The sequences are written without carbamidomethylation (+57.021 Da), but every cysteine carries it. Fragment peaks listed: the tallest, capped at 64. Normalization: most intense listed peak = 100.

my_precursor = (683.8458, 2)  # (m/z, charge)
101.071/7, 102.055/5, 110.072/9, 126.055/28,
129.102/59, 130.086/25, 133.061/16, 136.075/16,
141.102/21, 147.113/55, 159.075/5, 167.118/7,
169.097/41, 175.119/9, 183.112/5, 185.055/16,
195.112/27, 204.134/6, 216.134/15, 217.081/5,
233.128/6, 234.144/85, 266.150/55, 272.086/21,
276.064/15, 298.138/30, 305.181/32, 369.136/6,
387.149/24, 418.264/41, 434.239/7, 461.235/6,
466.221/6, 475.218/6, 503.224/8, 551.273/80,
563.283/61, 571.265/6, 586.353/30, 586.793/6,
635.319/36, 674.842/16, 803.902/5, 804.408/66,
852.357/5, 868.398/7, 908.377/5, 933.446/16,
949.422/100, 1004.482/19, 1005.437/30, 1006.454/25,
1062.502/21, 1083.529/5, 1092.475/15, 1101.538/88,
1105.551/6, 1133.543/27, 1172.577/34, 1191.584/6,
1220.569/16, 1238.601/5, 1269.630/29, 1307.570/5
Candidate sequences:
- PPAPAEPSSDLASK (high)
Chemical formula: C59H95N15O22 | Theoretical neutral mass: 1365.6776 Da | Matched intensity: 78% | From protein: Ribosome-binding protein 1 (RRBP1, Q9P2E9) | Taxon: Homo sapiens | Observed mass: 1365.677 Da | Stretches of unproven order: P7-D10
Annotated peaks: imm(E) 102.06; y1-H2O 129.10; y1-NH3 130.09; int. PA-CO 141.10; y1 147.11; int. AS 159.08; a2 167.12; int. PA 169.10; b2 195.11; y2-H2O 216.13; y2 234.14; b3 266.15; int. PAE 298.14; y3 305.18; int. PSSD 387.15; y4 418.26; b5 434.24; y11^2 551.27; b6 563.28; y12^2 586.79; y13^2 635.32; p-H2O^2 674.84; y8 804.41; y9 933.45; b10 949.42; y10 1004.48; b11 1062.50; y11-H2O 1083.53; y11 1101.54; a12 1105.55; b12 1133.54; y12 1172.58; b13 1220.57; y13 1269.63

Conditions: Source organism: Homo sapiens. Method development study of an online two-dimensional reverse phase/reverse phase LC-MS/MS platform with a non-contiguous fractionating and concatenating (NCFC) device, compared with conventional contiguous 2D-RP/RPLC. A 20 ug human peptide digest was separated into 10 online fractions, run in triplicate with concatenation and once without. For these spectra the fragmentation method was HCD.